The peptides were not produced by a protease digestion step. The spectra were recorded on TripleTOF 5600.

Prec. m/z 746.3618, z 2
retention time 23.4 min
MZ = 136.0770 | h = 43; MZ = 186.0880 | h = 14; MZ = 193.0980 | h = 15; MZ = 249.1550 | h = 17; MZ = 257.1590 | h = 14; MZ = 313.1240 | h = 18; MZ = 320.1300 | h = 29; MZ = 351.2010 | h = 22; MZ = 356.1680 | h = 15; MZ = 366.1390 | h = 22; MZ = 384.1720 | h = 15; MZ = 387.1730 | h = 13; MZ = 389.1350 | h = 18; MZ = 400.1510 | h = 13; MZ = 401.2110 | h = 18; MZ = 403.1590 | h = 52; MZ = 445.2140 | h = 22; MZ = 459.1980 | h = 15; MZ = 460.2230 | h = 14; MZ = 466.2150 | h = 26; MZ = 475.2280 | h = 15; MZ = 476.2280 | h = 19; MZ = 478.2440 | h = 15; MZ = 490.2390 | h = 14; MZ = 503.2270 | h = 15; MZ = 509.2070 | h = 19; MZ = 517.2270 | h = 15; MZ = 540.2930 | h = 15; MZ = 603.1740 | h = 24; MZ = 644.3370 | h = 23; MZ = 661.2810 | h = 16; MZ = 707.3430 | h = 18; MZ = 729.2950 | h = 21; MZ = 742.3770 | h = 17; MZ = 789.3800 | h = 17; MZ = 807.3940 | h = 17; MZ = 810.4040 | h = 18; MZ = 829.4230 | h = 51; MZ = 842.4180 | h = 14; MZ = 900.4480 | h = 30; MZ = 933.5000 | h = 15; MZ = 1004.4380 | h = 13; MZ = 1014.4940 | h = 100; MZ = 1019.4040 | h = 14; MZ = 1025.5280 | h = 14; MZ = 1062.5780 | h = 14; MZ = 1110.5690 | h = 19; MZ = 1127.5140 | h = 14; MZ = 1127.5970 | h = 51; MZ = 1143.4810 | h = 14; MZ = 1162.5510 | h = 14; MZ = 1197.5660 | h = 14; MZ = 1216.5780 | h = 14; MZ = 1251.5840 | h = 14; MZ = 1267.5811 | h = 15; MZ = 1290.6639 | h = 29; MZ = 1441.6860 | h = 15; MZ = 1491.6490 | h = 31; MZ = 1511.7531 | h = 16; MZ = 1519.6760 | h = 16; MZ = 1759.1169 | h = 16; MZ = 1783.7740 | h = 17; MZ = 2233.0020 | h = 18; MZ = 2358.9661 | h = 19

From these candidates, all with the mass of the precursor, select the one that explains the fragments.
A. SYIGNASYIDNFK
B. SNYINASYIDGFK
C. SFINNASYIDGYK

The answer is SNYINASYIDGFK, option B. Matched ions (b and y): 0 for A, 9 for B and 0 for C.

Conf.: 0.99
Assignments: 136.0770 Imm-Y | 320.1300 int DGF | 351.2010 y3 | 460.2230 b4-H2O | 466.2150 y4 | 478.2440 b4 | 742.3770 y6 | 829.4230 y7 | 900.4480 y8 | 1014.4940 y9 | 1110.5690 y10-NH3 | 1127.5970 y10 | 1290.6639 y11